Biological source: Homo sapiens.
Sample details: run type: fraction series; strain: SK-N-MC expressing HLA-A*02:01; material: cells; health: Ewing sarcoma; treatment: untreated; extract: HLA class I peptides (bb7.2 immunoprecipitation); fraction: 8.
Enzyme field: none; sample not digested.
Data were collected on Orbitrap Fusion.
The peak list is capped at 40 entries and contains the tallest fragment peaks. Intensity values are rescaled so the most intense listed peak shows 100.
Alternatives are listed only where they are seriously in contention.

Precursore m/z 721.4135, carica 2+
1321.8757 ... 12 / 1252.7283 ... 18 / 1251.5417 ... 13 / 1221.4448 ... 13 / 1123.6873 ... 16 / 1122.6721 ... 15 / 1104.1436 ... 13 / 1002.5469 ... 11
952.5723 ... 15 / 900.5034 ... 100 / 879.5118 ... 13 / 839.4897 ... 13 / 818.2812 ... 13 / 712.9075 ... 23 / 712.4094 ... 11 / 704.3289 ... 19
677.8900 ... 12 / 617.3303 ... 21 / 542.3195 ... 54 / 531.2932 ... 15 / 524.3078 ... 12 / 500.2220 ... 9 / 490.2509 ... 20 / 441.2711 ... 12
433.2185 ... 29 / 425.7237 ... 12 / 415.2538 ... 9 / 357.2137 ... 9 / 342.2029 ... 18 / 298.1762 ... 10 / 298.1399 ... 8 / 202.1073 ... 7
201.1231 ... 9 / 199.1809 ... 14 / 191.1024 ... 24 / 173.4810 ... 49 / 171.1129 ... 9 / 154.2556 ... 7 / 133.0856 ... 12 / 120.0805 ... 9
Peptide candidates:
  LLDVTPLSLGIETA	99%
Elemental formula: C65H112N14O22; Theoretical neutral mass: 1440.8076 Da; Mass error: +3.4 ppm; Matched intensity: 47%; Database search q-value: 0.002; Order taken from the database: L1-D3, P6-S8, G10-I11, T13-A14
What each peak is: 900.50 -> y9; 542.32 -> b5; 191.10 -> y2; 490.25 -> y5; 342.20 -> b3; 1122.67 -> b11; 952.57 -> b9; 199.18 -> a2; 839.49 -> b8; 524.31 -> b5-H2O; 441.27 -> b4; 712.41 -> p-H2O²⁺; 298.18 -> internal VTP; 201.12 -> internal VT; 171.11 -> internal LG